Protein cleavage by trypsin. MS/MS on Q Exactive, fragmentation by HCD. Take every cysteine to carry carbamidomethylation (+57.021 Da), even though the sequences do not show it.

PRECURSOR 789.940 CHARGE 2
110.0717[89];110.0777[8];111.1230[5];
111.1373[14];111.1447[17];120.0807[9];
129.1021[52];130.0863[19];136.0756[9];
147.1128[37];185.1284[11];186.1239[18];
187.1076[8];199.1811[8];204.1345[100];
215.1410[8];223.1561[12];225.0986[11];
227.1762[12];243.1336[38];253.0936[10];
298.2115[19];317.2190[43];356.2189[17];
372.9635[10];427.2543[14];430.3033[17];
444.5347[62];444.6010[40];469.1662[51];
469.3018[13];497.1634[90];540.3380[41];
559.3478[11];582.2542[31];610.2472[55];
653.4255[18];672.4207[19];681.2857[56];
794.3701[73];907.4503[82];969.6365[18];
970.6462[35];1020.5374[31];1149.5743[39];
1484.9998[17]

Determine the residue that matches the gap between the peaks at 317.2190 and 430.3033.
With a residue mass of 113.0841, leucine or isoleucine (L/I) matches the gap of 113.0843.

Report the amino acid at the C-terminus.
Lysine (K)

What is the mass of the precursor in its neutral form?
Applying (m/z − 1.00728) × 2 yields 1577.865 Da.

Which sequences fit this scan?
DEDHIALIIELLGK (almost certain)

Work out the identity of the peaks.
H immonium at 110.07, y1-H2O at 129.10, y1-NH3 at 130.09, y1 at 147.11, IA internal at 185.13, y2-H2O at 186.12, y2-NH3 at 187.11, LI-CO internal at 199.18, y2 at 204.13, IE-CO internal at 215.14, DH-CO internal at 225.10, LI internal at 227.18, IE internal at 243.13, DH internal at 253.09, IAL internal at 298.21, y3 at 317.22, IIE internal at 356.22, y4 at 430.30, a4 at 469.17, LIIE internal at 469.30, b4 at 497.16, y5 at 559.35, a5 at 582.25, b5 at 610.25, b6 at 681.29, b7 at 794.37, b8 at 907.45, y9 at 969.64, b9 at 1020.54, b10 at 1149.57

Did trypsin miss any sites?
Zero.

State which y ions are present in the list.
y1, y2, y3, y4, y5 and y9.

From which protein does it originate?
SRSF protein kinase 1 (SRPK1, Q96SB4), residues 562 to 575.

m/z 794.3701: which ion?
m/z 794.3701 is identified as b7, representing the first 7 residues (DEDHIAL), charge 1+.